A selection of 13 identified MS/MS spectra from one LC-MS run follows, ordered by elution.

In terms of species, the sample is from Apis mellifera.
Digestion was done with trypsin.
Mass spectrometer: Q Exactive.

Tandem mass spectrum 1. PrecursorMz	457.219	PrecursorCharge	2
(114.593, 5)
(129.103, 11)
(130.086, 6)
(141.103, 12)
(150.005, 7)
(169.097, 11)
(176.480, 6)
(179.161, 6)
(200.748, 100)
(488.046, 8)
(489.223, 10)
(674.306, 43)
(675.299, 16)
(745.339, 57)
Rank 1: APAGQGC[+57.0215]PR
Conf.: good, 90%
Alternative assignments: none found
Mods: carbamidomethylation on C7
Assigned peaks: a2 141.103 | b2 169.097 | y4 489.223 | y6 674.306 | y7 745.339

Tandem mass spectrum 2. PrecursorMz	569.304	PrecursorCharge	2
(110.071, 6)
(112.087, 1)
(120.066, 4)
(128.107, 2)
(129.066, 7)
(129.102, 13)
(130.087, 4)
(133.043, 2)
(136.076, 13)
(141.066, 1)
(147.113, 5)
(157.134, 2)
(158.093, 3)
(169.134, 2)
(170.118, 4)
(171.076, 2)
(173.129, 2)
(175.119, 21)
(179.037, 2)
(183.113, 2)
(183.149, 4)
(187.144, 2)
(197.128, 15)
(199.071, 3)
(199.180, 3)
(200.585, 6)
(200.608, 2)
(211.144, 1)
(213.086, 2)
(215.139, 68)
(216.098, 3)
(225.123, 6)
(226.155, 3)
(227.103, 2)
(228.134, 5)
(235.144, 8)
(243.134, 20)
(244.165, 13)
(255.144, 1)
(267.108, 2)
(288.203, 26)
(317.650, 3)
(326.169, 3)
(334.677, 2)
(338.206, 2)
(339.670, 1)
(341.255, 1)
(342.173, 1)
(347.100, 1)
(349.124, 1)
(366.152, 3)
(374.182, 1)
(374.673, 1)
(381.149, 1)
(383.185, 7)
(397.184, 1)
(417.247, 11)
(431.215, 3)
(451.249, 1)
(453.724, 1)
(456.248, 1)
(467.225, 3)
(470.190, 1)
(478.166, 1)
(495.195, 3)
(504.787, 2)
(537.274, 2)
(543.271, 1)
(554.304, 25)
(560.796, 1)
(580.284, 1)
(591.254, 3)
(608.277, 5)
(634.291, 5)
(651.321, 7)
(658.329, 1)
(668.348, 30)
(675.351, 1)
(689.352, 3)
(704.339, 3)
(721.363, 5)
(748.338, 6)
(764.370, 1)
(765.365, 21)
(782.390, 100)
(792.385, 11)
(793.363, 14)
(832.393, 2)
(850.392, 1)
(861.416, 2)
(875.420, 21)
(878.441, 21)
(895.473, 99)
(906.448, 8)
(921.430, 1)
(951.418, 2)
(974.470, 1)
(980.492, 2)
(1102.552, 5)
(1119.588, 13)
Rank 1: EIINNHELR
Conf.: firm, 99%
Alternative assignments: none found
Mods: none
Assigned peaks: immonium H 110.071 | immonium R-NH3 112.087 | y1-NH3 158.093 | y1 175.119 | a2 215.139 | b2-H2O 225.123 | int IN 228.134 | b2 243.134 | int HE 267.108 | y2 288.203 | y5++ 334.677 | b3-H2O 338.206 | int NNH 366.152 | int NHE 381.149 | y6-NH3++ 383.185 | y3 417.247 | int NNHE 495.195 | y8++ 504.787 | y4-NH3 537.274 | y4 554.304 | precursor-NH3++ 560.796 | y5-NH3 651.321 | y5 668.348 | b6-NH3 704.339 | b6 721.363 | y6-NH3 765.365 | y6 782.390 | b7-H2O 832.393 | y7-NH3 878.441 | y7 895.473

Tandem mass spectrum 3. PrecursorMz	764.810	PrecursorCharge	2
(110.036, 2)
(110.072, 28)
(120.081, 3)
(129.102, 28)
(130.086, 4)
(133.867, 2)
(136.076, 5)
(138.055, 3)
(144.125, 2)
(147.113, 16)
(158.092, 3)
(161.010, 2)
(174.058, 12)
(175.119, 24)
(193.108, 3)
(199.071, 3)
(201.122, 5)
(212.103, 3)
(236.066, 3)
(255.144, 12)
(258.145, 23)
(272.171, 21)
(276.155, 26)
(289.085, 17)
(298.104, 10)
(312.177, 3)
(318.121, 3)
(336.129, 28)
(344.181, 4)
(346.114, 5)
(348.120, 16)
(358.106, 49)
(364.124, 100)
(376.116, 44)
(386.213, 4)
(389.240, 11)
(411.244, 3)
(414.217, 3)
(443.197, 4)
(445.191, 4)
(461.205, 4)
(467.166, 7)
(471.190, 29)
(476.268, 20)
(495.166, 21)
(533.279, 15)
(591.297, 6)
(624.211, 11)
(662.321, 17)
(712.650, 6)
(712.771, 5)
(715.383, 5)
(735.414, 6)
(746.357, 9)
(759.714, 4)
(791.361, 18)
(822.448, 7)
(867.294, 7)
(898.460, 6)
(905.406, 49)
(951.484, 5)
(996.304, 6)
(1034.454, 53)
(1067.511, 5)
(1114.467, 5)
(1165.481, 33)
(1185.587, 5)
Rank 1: [-17.0265]-QDHMENEEFNPR
Conf.: firm, 99%
Alternative assignments: none found
Mods: cyclisation to pyroglutamate on the N-terminus
Assigned peaks: immonium H 110.072 | immonium F 120.081 | y1-NH3 158.092 | y1 175.119 | a2 199.071 | int NP 212.103 | y2-NH3 255.144 | y2 272.171 | a3 336.129 | b3-H2O 346.114 | b3 364.124 | y3 386.213 | a4 467.166 | b4 495.166 | y4 533.279 | b5 624.211 | y5 662.321 | y6 791.361 | b7 867.294 | y7 905.406 | y8 1034.454 | y9 1165.481

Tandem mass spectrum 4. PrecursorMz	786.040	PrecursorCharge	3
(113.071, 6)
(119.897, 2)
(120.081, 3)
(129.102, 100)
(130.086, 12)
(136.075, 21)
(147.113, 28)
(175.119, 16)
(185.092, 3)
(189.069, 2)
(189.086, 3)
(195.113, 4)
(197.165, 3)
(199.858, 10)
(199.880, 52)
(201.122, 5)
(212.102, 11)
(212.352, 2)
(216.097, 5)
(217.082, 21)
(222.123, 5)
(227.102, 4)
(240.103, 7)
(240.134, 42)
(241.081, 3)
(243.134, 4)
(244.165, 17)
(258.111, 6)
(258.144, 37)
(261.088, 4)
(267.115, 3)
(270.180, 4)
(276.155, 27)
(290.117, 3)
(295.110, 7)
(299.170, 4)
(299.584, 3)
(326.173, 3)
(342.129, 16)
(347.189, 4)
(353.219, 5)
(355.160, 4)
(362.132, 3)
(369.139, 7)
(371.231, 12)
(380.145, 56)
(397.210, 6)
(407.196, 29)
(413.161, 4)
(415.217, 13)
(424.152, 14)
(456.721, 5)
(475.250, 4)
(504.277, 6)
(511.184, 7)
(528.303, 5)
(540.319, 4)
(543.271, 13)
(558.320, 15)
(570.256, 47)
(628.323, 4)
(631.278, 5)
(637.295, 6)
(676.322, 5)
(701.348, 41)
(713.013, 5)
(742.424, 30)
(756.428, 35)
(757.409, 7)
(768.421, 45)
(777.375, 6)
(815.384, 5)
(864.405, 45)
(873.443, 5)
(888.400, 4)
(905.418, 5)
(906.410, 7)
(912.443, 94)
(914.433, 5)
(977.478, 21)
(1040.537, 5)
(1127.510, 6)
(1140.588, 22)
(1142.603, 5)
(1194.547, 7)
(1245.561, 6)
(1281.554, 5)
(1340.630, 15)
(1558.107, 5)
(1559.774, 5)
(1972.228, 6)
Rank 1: EKIEQEMQGGDAKPNPEQAEK
Conf.: firm, 99%
Alternative assignments: none found
Mods: none
Assigned peaks: y1-H2O 129.102 | y1-NH3 130.086 | y1 147.113 | b2-H2O 240.134 | b2 258.144 | y2 276.155 | y3 347.189 | b3-H2O 353.219 | int PEQ 355.160 | b3 371.231 | y8++ 456.721 | y4 475.250 | b5 628.323 | int PNPEQA 637.295 | y6 701.348 | y7 815.384 | b7 888.400 | y8 912.443 | y9 1040.537 | b11 1245.561 | y13 1340.630

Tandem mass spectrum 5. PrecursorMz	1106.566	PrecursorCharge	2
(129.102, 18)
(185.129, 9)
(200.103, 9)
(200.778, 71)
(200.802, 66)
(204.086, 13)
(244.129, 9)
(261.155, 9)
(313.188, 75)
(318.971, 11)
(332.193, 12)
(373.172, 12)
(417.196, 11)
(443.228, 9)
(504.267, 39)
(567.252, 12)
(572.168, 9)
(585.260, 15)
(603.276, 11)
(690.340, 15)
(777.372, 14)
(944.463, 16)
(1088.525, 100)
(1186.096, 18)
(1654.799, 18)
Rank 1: LAQVEGDLEANKQNLEQANK
Conf.: good, 90%
Alternative assignments: none found
Mods: none
Assigned peaks: y1-H2O 129.102 | b2 185.129 | y2-NH3 244.129 | y2 261.155 | b3 313.188 | y3 332.193 | y4-NH3 443.228 | b13-NH3++ 690.340 | y15-NH3 1654.799

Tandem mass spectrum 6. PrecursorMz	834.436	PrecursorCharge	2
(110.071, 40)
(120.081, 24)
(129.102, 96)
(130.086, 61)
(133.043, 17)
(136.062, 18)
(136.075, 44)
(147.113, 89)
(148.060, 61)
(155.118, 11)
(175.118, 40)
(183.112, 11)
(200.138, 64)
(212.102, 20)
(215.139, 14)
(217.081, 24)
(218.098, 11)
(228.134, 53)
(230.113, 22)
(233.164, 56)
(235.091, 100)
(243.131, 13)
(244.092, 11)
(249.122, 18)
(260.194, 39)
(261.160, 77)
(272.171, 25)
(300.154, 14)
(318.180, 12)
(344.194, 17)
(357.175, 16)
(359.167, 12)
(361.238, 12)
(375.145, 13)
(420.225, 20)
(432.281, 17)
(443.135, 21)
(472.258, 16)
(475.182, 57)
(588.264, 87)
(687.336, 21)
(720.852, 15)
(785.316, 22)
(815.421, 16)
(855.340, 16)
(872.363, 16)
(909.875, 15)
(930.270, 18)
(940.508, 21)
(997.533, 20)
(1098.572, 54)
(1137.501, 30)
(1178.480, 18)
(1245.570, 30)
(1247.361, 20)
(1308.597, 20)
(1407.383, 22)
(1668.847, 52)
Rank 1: NLENVTHEEAVATLK
Conf.: firm, 99%
Alternative assignments: none found
Mods: none
Assigned peaks: immonium H 110.071 | y1-H2O 129.102 | y1-NH3 130.086 | y1 147.113 | a2 200.138 | b2 228.134 | y2 260.194 | int EAV 300.154 | b3 357.175 | y3 361.238 | y4 432.281 | y13++ 720.852 | y9 997.533 | y10 1098.572 | b10 1137.501

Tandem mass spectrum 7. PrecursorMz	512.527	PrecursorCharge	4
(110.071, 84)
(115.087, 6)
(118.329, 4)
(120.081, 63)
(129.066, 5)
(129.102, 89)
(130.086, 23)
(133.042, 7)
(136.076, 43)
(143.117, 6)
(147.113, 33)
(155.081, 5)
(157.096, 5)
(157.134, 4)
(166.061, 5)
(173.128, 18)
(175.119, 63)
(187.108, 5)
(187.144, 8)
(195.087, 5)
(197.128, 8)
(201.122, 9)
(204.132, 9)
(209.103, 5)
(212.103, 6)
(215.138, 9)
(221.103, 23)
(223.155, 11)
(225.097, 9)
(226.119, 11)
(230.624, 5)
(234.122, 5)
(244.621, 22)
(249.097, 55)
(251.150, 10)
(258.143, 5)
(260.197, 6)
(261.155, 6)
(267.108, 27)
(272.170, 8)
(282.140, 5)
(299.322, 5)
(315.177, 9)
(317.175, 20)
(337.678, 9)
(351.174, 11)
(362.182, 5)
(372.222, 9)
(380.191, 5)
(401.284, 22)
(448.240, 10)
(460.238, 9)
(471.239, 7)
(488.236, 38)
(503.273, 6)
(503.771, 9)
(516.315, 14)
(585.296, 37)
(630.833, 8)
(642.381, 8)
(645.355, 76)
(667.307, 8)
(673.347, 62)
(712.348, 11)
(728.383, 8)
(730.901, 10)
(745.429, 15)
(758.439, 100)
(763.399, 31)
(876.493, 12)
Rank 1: HAAAHVLSPPLRPDPDTPR
Conf.: good, 90%
Alternative assignments: none found
Mods: none
Assigned peaks: immonium H 110.071 | y1 175.119 | b2 209.103 | b5++ 244.621 | y2 272.170 | b4 351.174 | a5 460.238 | b5 488.236 | y5 585.296 | y11++ 630.833 | y13++ 730.901

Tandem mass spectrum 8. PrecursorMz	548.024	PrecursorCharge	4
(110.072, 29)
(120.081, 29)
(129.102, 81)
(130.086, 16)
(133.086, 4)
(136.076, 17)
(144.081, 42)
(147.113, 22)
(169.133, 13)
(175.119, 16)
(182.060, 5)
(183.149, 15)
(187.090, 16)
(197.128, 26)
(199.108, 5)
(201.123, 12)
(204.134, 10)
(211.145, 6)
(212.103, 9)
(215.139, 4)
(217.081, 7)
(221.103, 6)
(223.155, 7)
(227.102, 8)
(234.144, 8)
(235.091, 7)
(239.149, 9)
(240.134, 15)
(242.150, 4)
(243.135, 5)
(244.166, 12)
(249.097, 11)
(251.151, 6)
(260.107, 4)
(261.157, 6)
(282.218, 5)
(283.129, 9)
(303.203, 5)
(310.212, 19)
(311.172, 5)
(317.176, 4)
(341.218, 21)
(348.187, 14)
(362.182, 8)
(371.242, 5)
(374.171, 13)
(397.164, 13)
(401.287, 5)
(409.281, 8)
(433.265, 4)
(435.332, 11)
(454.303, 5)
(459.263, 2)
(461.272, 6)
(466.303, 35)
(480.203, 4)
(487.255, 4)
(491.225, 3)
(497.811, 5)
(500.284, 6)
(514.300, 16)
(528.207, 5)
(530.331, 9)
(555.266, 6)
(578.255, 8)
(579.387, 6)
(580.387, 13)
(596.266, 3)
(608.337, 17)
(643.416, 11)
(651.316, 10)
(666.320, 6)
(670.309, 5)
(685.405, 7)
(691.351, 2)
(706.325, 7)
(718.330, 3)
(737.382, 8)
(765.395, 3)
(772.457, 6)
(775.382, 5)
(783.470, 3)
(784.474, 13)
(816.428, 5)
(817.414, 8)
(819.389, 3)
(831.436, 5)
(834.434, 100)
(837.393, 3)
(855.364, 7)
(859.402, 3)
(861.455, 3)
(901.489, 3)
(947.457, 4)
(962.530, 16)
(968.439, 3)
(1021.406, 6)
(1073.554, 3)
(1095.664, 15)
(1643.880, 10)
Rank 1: MMQHIESEIQKPEFINSK
Conf.: firm, 99%
Alternative assignments: none found
Mods: none
Assigned peaks: immonium H 110.072 | immonium F 120.081 | y1-H2O 129.102 | y1-NH3 130.086 | y1 147.113 | y2 234.144 | a2 235.091 | y3 348.187 | int PEF 374.171 | int MQH 397.164 | y4 461.272 | int PEFI 487.255 | b4 528.207 | y5 608.337 | b12-NH3++ 718.330 | y6 737.382 | y7-H2O 816.428 | y7-NH3 817.414 | y14++ 831.436 | y7 834.434 | y8 962.530 | y9-NH3 1073.554
Likely also present: RLTEKDEEIEIIR, charge 3, m/z 548.64; its peaks: y1 175.119 | b3 371.242 | y3 401.287 | b4 500.284 | y4 530.331 | y5 643.416 | y6 772.457

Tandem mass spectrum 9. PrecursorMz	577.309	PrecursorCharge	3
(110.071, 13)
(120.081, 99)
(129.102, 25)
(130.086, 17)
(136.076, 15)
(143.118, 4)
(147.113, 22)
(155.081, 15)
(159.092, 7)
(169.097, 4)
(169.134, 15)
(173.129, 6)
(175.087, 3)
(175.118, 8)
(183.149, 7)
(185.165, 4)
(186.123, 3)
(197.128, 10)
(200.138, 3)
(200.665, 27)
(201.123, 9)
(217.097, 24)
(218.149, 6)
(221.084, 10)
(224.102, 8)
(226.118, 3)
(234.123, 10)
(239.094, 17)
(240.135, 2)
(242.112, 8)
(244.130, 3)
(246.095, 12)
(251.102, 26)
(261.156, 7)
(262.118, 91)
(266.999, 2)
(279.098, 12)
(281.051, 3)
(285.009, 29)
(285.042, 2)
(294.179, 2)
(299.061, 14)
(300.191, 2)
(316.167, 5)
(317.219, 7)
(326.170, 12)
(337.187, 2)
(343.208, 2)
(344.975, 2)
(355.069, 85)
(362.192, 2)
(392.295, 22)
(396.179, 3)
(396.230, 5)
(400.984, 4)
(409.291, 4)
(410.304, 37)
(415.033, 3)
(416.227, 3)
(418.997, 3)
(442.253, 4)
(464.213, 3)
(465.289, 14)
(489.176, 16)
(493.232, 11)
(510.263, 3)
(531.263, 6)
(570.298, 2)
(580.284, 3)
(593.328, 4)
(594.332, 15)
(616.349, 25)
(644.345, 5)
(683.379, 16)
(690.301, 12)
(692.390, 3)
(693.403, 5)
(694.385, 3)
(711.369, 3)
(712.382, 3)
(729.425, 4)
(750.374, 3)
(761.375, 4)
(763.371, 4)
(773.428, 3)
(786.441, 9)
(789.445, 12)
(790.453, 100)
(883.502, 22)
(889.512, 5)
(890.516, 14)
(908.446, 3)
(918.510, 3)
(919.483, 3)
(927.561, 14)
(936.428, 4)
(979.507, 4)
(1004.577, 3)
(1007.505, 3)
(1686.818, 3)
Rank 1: DYITPGSIPGLGANINK
Conf.: good, 90%
Alternative assignments: none found
Mods: none
Assigned peaks: y1-H2O 129.102 | y1-NH3 130.086 | immonium Y 136.076 | y1 147.113 | y2-NH3 244.130 | a2 251.102 | y2 261.156 | b2 279.098 | y9++ 442.253 | b4 493.232 | y7 729.425 | y8 786.441 | y9 883.502

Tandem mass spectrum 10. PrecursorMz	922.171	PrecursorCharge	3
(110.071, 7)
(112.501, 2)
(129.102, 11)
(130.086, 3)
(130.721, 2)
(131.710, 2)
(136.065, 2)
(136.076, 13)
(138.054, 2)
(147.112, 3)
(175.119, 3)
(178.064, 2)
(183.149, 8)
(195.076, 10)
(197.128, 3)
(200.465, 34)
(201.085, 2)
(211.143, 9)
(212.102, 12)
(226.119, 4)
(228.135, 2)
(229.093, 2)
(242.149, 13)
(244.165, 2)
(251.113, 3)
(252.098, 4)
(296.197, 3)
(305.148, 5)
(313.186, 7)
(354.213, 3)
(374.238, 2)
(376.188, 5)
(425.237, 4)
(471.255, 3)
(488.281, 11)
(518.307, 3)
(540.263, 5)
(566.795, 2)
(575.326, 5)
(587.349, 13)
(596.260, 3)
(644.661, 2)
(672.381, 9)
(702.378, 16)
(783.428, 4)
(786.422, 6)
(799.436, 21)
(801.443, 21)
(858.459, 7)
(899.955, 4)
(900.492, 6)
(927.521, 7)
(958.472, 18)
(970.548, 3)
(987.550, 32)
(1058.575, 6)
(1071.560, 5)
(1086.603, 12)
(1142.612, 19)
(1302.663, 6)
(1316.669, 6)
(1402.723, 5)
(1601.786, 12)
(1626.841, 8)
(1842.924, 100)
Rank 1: NPGPLGLHPQKPLVDDVSVVDVNNIK
Conf.: good, 90%
Alternative assignments: none found
Mods: none
Assigned peaks: immonium H 110.071 | y1-H2O 129.102 | y1-NH3 130.086 | y1 147.112 | b2-NH3 195.076 | b2 212.102 | b3-H2O 251.113 | b3-NH3 252.098 | int PQK 354.213 | y3 374.238 | int PLVD 425.237 | y4-NH3 471.255 | y4 488.281 | int PLGLH 518.307 | int PLVDD 540.263 | y5 587.349 | y6 702.378 | y7-H2O 783.428 | b8 786.422 | y7 801.443 | y9 987.550 | y19++ 1058.575 | y10 1086.603 | y12 1316.669

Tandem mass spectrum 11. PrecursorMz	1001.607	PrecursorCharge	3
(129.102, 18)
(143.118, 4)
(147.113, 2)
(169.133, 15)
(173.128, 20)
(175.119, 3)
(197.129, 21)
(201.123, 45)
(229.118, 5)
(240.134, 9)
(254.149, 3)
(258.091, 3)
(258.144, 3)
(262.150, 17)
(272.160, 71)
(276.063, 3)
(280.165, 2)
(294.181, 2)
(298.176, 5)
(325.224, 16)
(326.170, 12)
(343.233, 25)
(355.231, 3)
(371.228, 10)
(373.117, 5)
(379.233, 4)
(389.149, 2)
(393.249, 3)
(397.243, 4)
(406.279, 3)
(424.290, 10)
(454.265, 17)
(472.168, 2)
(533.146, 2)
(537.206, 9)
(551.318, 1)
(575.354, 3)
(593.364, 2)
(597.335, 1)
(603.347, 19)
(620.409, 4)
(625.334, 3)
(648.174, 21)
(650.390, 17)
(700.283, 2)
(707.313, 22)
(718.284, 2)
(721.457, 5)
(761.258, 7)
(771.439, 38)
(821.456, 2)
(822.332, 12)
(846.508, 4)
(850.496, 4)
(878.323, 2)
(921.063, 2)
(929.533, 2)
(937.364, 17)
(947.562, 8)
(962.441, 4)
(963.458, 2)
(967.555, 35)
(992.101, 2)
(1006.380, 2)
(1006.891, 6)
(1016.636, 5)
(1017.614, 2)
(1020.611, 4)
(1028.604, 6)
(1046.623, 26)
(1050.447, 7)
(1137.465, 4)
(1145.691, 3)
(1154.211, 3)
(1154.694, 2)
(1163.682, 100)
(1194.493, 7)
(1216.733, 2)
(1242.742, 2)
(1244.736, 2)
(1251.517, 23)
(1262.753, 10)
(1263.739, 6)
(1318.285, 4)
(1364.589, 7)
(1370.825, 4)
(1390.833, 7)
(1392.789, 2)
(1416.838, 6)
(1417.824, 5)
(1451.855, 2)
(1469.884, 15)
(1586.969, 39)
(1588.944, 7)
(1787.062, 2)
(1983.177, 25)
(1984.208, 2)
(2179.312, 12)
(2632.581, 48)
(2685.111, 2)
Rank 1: TVAVPVEKPVPVTVPVKVPVPVPAPYPVK
Conf.: firm, 99%
Alternative assignments: none found
Mods: none
Assigned peaks: y1-H2O 129.102 | y1 147.113 | int VP-CO 169.133 | a2 173.128 | int VP 197.129 | b2 201.123 | int EK-H2O 240.134 | b3-H2O 254.149 | int EK 258.144 | b3 272.160 | int PVT-H2O 280.165 | int PVP 294.181 | int PVT 298.176 | y3-H2O 325.224 | int PVE 326.170 | y3 343.233 | b4 371.228 | int PVPV 393.249 | int VPVT 397.243 | int VPVK 424.290 | int PVEK 454.265 | int PVEKP 551.318 | int PVPVTV 593.364 | y5 603.347 | int PVKVPV 620.409 | int PVPAPY 625.334 | b13-H2O++ 650.390 | y7 771.439 | y9 967.555 | y19++ 992.101 | b10 1020.611 | y22-NH3++ 1145.691 | y22++ 1154.211 | y11 1163.682 | b12 1216.733 | y12 1262.753 | b27-NH3++ 1370.825 | y13 1390.833 | b14 1416.838 | y15 1586.969 | y17 1787.062 | y19 1983.177 | y21 2179.312 | y25 2632.581
Likely also present: DISDSEAC[+57.0215]LPC[+57.0215]DC[+57.0215]DLGGSLDDGIC[+57.0215]DSR, charge 3, m/z 1001.39; its peaks: y1 175.119 | b2 229.118 | y2 262.150 | y4 537.206 | y6 707.313 | b7 718.284 | b8 878.323 | y8 937.364 | y9 1050.447 | y12 1251.517

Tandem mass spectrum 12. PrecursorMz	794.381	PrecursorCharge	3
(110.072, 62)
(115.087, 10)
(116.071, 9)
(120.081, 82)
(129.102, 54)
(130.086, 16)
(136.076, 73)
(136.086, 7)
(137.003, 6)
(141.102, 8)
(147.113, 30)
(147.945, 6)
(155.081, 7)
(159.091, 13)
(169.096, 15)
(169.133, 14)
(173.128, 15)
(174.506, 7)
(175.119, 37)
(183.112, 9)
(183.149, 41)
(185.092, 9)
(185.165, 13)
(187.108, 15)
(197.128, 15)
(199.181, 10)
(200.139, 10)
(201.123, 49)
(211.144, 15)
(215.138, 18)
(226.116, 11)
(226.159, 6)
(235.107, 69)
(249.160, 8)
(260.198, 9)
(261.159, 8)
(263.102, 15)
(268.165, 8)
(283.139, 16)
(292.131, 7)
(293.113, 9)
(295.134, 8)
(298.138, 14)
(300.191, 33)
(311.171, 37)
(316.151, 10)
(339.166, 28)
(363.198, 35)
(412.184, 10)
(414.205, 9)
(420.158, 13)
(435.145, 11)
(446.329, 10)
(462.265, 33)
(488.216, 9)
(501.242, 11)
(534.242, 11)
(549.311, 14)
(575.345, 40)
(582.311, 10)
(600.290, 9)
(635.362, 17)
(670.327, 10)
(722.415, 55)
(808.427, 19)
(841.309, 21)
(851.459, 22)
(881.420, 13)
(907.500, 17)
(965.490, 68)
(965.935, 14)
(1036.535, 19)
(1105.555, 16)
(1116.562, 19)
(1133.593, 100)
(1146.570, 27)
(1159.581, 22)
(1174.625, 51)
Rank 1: DFGDVDSLGNLDPANEFIVSTR
Conf.: firm, 99%
Alternative assignments: none found
Mods: none
Assigned peaks: immonium F 120.081 | y1 175.119 | a2 235.107 | b2 263.102 | int PAN 283.139 | a3 292.131 | int DSL-H2O 298.138 | int IVS 300.191 | int DSL 316.151 | y3 363.198 | int PANE 412.184 | b4 435.145 | y4 462.265 | y5 575.345 | y6 722.415 | y7 851.459 | y8 965.490 | y9 1036.535 | y10-NH3 1116.562 | y10 1133.593

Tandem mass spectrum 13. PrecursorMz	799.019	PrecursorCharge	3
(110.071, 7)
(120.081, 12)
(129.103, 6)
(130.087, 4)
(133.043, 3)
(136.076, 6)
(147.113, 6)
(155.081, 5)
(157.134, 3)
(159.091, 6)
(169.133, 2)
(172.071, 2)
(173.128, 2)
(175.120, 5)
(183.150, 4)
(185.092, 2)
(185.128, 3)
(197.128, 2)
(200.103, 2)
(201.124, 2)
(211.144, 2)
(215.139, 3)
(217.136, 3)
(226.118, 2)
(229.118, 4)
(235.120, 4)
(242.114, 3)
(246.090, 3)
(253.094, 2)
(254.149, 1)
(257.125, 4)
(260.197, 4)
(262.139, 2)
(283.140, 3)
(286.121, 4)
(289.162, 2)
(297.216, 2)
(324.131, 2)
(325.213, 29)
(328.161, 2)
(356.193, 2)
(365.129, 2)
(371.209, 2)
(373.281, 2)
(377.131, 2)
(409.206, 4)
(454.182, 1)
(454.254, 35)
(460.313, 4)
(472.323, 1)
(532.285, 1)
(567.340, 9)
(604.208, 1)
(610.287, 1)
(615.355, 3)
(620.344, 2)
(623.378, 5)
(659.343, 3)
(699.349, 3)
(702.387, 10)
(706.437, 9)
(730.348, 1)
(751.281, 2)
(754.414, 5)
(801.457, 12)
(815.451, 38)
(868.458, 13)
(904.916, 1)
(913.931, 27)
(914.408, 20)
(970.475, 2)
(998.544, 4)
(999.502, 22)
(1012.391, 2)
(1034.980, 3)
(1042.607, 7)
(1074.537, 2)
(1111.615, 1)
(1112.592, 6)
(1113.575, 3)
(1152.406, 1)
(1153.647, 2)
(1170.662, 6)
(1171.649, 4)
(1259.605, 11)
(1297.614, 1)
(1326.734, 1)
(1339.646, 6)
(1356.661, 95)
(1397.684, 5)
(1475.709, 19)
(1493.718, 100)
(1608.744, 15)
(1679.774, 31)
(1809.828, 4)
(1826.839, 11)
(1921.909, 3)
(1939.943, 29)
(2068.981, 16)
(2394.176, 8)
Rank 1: NGSQC[+57.0215]GFC[+57.0215]SPGMIMNMYSLLK
Conf.: good, 90%
Alternative assignments: none found
Mods: carbamidomethylation on C5 and carbamidomethylation on C8
Assigned peaks: immonium F 120.081 | y1-H2O 129.103 | y1-NH3 130.087 | immonium C(cam) 133.043 | immonium Y 136.076 | y1 147.113 | b2 172.071 | y2 260.197 | y3 373.281 | y4 460.313 | b6 604.208 | y5 623.378 | y12++ 699.349 | b7 751.281 | y6 754.414 | y7 868.458 | y8 999.502 | y9 1112.592 | b11 1152.406 | y12 1397.684